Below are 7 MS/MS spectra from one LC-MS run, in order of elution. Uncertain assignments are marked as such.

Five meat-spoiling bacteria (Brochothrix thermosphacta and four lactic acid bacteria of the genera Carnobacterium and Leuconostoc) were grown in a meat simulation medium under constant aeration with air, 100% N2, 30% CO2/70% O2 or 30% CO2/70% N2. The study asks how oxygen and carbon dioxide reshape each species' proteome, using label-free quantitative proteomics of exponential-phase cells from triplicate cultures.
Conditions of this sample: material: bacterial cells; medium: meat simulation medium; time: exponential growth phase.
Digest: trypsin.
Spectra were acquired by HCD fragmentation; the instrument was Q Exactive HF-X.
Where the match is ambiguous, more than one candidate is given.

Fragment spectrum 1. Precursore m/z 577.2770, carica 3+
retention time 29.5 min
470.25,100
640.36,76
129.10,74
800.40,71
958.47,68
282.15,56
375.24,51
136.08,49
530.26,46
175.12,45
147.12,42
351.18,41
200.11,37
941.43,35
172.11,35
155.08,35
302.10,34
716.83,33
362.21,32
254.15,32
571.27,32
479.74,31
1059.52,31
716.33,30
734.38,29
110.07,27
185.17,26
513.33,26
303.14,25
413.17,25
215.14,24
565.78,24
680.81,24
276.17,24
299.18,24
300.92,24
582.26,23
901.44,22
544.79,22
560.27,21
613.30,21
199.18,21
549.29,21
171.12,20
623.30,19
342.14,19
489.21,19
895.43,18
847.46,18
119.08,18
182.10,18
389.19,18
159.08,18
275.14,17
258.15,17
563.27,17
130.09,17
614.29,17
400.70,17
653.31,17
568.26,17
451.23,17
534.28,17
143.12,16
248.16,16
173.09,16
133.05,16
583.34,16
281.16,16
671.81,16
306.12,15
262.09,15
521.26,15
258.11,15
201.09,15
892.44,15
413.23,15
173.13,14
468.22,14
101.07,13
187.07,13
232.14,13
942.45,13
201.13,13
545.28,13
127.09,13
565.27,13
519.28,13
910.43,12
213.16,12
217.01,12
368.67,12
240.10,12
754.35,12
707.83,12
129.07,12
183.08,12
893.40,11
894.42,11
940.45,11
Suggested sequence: QAVAN[+0.9840]DATGTC[+57.0215]GIGHTR
ID confidence: 99%
Competing matches: n/a
Peak assignments: {"y(4)": 470.25, "y(6)": 640.36, "y(7)": 800.40, "y(9)": 958.47, "b(3)-17": 282.15, "y(10)^2": 530.26, "y(1)": 175.12, "b(2)": 200.11, "y(9)-17": 941.43, "a(2)": 172.11, "internal AN[+0.9840]D": 302.10, "y(14)^2 M+1": 716.83, "p-18^3": 571.27, "y(9)^2": 479.74, "y(10)": 1059.52, "y(14)^2": 716.33, "imm(H)": 110.07, "y(11)^2": 565.78, "y(13)^2": 680.81, "y(2)": 276.17, "b(3)": 299.18, "b(6)-18": 582.26, "y(8)": 901.44, "y(12)^2": 623.30, "b(2)-18": 182.10, "y(12)-18^2": 614.29, "y(7)^2": 400.70, "y(8)^2": 451.23, "imm(C(cam))": 133.05, "y(5)": 583.34, "b(3)-18": 281.16, "y(13)-18^2": 671.81, "y(10)-18^2": 521.26, "y(3)": 413.23, "a(1)": 101.07, "b(8)-18": 754.35, "b(2)-17": 183.08, "y(9)-18": 940.45}

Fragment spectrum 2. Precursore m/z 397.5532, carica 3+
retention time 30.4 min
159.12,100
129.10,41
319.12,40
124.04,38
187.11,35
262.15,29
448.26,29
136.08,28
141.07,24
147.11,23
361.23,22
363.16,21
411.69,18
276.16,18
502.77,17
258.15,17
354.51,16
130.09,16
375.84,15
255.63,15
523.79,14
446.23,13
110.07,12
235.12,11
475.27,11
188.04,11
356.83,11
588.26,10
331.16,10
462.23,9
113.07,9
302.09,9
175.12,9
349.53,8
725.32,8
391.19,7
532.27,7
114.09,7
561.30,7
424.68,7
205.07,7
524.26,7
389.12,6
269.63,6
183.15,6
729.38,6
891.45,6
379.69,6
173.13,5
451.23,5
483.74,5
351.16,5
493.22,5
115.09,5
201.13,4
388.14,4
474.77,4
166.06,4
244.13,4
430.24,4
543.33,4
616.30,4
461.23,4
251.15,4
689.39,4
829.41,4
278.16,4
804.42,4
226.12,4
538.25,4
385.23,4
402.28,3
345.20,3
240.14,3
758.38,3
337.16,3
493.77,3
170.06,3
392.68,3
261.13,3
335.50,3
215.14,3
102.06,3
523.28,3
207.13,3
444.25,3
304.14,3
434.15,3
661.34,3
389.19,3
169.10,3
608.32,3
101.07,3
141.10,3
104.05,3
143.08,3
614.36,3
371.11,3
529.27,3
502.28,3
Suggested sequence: SVLSDKVAN[+0.9840]EK
ID confidence: 99%
Competing matches: n/a
Peak assignments: {"a(2)": 159.12, "y(1)-18": 129.10, "b(2)": 187.11, "y(1)": 147.11, "y(2)": 276.16, "y(9)^2": 502.77, "y(2)-18": 258.15, "y(1)-17": 130.09, "y(8)^2": 446.23, "internal SDK": 331.16, "y(4)": 462.23, "y(3)": 391.19, "y(5)": 561.30, "y(8)": 891.45, "y(6)": 689.39, "y(7)": 804.42, "y(6)^2": 345.20, "y(9)-18^2": 493.77, "imm(E)": 102.06, "internal LSDK": 444.25, "b(2)-18": 169.10}

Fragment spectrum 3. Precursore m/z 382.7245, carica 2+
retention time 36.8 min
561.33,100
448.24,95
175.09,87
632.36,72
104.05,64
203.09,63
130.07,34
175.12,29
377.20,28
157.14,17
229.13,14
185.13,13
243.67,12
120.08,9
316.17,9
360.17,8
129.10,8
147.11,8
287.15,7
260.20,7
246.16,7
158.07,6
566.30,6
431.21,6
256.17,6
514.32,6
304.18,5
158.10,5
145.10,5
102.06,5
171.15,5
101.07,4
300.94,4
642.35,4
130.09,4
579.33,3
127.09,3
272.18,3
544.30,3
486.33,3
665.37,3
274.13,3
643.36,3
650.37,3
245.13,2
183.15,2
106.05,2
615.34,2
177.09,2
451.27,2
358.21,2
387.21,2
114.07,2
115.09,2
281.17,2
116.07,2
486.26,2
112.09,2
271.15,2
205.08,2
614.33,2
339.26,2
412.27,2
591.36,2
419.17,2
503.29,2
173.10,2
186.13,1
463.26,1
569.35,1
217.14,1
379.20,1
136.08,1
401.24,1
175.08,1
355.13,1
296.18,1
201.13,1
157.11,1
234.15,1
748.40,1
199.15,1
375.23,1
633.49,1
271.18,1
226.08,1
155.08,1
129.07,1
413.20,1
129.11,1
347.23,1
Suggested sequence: no peptide assigned

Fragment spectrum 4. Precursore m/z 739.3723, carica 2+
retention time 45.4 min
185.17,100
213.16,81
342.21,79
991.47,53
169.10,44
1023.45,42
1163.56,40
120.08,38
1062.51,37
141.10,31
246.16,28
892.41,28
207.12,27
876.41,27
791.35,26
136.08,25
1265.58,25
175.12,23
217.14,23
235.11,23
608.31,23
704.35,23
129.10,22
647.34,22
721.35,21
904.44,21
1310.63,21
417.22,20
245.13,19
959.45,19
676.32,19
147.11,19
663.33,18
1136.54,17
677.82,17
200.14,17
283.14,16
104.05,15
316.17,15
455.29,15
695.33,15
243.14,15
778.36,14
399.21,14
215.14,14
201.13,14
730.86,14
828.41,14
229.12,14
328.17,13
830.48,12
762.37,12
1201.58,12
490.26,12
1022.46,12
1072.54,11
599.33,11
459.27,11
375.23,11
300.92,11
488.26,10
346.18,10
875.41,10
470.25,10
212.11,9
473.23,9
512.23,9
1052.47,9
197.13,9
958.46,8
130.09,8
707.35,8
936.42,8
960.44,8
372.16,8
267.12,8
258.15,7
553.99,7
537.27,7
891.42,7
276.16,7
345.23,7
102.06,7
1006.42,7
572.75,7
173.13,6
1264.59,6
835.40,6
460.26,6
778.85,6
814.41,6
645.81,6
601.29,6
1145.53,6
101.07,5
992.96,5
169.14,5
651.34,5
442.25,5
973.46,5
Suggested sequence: LVELMNN[+0.9840]GM[+15.9949]NVAR
ID confidence: 55%
Competing matches: LVELM[+15.9949]NN[+0.9840]GMNVAR 45%
Same sequence; the site is what is uncertain.
Peak assignments for the first candidate: {"a(2)": 185.17, "b(2)": 213.16, "b(3)": 342.21, "y(9)": 1023.45, "y(2)": 246.16, "y(8)": 892.41, "y(11)": 1265.58, "y(1)": 175.12, "y(9)-64": 959.45, "y(6)": 663.33, "y(10)": 1136.54, "imm(M)": 104.05, "b(4)": 455.29, "y(7)": 778.36, "p-17^2": 730.86, "y(8)-64": 828.41, "y(11)-64": 1201.58, "y(6)-64": 599.33, "y(4)": 459.27, "y(9)^2": 512.23, "y(3)": 345.23, "imm(E)": 102.06, "y(9)-17": 1006.42, "y(4)-17": 442.25}

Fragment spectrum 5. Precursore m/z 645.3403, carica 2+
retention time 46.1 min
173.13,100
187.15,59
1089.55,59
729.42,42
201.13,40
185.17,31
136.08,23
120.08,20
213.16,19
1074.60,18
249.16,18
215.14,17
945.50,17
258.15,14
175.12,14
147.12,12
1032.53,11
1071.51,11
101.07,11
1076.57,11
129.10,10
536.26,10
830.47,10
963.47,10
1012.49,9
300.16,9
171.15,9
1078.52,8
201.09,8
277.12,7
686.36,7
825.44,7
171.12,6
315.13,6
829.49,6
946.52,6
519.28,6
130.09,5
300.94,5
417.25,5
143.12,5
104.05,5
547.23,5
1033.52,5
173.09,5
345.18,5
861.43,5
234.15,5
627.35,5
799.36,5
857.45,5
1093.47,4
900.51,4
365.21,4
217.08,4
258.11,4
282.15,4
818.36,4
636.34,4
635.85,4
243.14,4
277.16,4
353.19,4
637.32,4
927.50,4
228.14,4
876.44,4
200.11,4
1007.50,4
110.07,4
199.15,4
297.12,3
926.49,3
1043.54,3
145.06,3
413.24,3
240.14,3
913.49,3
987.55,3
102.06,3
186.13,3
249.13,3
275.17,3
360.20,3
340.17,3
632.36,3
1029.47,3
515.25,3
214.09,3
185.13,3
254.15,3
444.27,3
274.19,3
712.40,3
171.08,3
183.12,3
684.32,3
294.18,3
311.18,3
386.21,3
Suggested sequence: SLGSS[+27.9949]TPINMVR
ID confidence: 90%
Competing matches: n/a
Peak assignments: {"a(2)": 173.13, "y(10)": 1089.55, "y(6)": 729.42, "b(2)": 201.13, "y(8)": 945.50, "b(3)": 258.15, "y(1)": 175.12, "y(9)": 1032.53, "y(7)": 830.47, "y(4)": 519.28, "imm(M)": 104.05, "b(4)": 345.18, "y(6)^2": 365.21, "b(3)-18": 240.14, "y(5)": 632.36, "y(2)": 274.19, "b(2)-18": 183.12}

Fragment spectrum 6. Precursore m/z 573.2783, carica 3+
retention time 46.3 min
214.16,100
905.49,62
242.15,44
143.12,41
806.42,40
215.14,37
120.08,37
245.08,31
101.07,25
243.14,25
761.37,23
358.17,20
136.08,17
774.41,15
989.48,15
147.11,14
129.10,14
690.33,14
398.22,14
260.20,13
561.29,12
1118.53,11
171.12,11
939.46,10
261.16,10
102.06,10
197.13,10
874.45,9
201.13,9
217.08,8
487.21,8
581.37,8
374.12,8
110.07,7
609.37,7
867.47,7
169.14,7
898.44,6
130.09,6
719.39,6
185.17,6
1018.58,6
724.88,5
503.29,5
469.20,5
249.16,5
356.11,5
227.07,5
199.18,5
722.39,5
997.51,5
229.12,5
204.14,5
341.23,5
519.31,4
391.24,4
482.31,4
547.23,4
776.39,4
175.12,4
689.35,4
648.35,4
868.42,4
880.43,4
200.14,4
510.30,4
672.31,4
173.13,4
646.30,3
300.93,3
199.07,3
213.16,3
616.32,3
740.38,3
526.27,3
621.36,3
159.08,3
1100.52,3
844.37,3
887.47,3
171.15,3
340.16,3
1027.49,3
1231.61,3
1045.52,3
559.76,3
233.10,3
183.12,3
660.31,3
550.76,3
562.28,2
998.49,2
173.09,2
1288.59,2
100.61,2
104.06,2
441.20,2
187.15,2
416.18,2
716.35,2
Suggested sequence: IEDELEDLAEYH[+57.0215]GK
ID confidence: 75%
Competing matches: n/a
Peak assignments: {"a(2)": 215.14, "b(2)": 243.14, "y(6)": 761.37, "b(3)": 358.17, "imm(Y)": 136.08, "y(8)": 989.48, "y(1)": 147.11, "y(1)-18": 129.10, "y(5)": 690.33, "y(3)": 398.22, "y(4)": 561.29, "y(9)": 1118.53, "imm(E)": 102.06, "y(7)": 874.45, "b(4)": 487.21, "internal EDE": 374.12, "imm(H)": 110.07, "y(1)-17": 130.09, "b(4)-18": 469.20, "internal EDE-18": 356.11, "y(2)": 204.14, "y(5)-18": 672.31, "y(9)-18": 1100.52, "b(7)": 844.37, "b(3)-18": 340.16, "y(10)": 1231.61, "y(9)^2": 559.76, "y(9)-18^2": 550.76}

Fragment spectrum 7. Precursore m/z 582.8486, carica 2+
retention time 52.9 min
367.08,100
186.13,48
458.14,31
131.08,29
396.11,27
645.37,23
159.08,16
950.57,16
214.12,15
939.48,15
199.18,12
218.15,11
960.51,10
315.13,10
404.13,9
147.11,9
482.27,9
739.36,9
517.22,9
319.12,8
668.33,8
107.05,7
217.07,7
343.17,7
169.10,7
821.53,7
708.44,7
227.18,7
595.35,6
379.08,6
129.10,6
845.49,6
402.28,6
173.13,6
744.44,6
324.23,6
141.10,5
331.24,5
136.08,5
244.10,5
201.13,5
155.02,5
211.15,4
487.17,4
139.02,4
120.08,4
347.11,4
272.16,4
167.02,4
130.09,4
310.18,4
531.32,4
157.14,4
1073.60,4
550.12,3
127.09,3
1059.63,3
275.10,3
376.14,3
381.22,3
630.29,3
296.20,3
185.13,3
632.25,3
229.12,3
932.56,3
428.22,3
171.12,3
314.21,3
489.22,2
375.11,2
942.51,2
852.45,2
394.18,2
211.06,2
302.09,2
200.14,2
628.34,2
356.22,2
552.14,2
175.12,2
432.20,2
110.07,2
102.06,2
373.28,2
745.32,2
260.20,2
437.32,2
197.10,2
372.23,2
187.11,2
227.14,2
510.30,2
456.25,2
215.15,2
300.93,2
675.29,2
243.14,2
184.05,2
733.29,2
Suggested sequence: NVELLITAYK selected as M+1
ID confidence: 99%
Competing matches: n/a
Peak assignments: {"a(2)": 186.13, "y(8)": 950.57, "b(2)": 214.12, "y(1)": 147.11, "y(4)": 482.27, "b(3)": 343.17, "y(7)": 821.53, "y(6)": 708.44, "y(5)": 595.35, "y(1)-18": 129.10, "imm(Y)": 136.08, "y(1)-17": 130.09, "y(2)": 310.18, "y(3)": 381.22, "y(8)-18": 932.56, "internal ELL": 356.22, "imm(E)": 102.06, "b(2)-17": 197.10, "b(4)": 456.25}